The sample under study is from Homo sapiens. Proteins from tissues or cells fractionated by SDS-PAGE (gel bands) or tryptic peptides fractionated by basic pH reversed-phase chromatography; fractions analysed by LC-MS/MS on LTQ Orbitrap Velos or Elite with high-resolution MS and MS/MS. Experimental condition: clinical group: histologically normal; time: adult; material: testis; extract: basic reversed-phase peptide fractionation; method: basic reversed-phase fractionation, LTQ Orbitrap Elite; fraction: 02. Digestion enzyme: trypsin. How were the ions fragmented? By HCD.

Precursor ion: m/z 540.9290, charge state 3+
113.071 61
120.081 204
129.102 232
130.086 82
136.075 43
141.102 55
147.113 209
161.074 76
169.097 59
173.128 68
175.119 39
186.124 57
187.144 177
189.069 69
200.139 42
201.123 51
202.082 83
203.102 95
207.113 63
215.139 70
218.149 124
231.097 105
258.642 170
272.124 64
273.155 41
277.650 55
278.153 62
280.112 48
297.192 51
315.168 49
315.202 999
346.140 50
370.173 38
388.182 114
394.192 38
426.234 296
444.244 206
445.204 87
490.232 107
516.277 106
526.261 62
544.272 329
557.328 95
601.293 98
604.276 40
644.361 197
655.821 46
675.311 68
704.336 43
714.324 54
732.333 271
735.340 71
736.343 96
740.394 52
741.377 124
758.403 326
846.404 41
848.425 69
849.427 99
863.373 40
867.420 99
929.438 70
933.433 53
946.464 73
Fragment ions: {"y1": 147.113, "y2": 218.149, "y3": 315.202, "y4": 444.244, "y5": 557.328, "y6": 644.361, "y7": 758.403, "y9": 946.464, "b3": 273.155, "b4": 388.182, "b5": 445.204, "b6": 544.272, "b7": 675.311, "b8": 732.333, "b9": 863.373, "y1-H2O": 129.102, "y1-NH3": 130.086, "y2-H2O": 200.139, "y2-NH3": 201.123, "y3-H2O": 297.192, "y4-H2O": 426.234, "y7-H2O": 740.394, "y7-NH3": 741.377, "y9-NH3": 929.438, "b4-H2O": 370.173, "b6-H2O": 526.261, "b8-H2O": 714.324, "a6": 516.277, "a8": 704.336, "int(PA-CO)": 141.102, "int(MG-CO)": 161.074, "int(PA)": 169.097, "int(GK)": 186.124, "int(MG)": 189.069, "int(NS)": 202.082, "int(DGV)": 272.124, "int(NSI)": 315.168}
Best match: SGKDGVMGMNSIEPAK 99%
Mods: none; Elemental formula: C66H113N19O24S2; Calculated mass: 1619.7647 Da; Precursor mass error: +0.3 ppm; Protein: Solute carrier family 2, facilitated glucose transporter member 14 (SLC2A14, Q8TDB8); Location: 499-514; Taxon: Homo sapiens; Residues whose order the peaks leave open: S1-K3